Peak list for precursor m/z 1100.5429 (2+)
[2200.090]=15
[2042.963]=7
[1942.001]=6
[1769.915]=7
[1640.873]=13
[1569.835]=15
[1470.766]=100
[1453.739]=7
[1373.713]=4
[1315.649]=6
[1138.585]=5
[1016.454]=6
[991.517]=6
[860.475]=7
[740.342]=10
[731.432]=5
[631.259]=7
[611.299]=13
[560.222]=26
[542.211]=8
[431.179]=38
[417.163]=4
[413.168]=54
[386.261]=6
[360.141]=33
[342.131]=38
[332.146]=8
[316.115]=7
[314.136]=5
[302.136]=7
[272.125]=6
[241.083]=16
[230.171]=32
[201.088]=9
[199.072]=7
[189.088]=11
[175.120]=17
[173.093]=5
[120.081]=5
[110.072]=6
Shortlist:
1. [Acetyl]-TDTAEAVPK[TMT6plex]FEEMFASR - secure
Modifications: acetylation on the N-terminus and a TMT 6/10/11-plex tag on K9; Molecular formula: C94[13C]4H151N22[15N]O32S; Calculated monoisotopic mass: 2199.0721 Da; Protein: RNA guanine-N7 methyltransferase activating subunit (RAMAC, Q9BTL3); Residues the ladder does not order: T1-D2, F10-E11, M13-S16
Annotated peaks: imm. F (120.081), int(TA) (173.093), y1 (175.120), int(AE) (201.088), whole tag (230.171), b2-H2O (241.083), int(AEA) (272.125), int(TAE) (302.136), a3 (332.146), b3-H2O (342.131), b3 (360.141), b4-H2O (413.168), int(DTAE) (417.163), b4 (431.179), b5-H2O (542.211), b5 (560.222), y5 (611.299), b6 (631.259), int(PK[TMT6plex]FE) (731.432), y6 (740.342), int(PK[TMT6plex]FEE) (860.475), int(PK[TMT6plex]FEEM) (991.517), y8 (1016.454), y9 (1373.713), y10-NH3 (1453.739), y10 (1470.766), y11 (1569.835), y12 (1640.873), y13 (1769.915), y15 (1942.001), parent (2200.090)

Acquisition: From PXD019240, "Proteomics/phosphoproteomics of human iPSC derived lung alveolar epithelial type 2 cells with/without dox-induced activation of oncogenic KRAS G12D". In terms of species, the sample is from Homo sapiens. Experimental condition: strain: iPSC line with NKX2-1 GFP and SFTPC tdTomato reporters; material: iPSC-derived alveolar epithelial type 2 cells; genotype: doxycycline-inducible KRAS G12D in AAVS1; extract: whole proteome; tmt mix: doxycycline vs vehicle. enzyme=trypsin. Spectrometer: Q Exactive HF-X. Charge deconvolution was applied to those fragments whose charge was readable.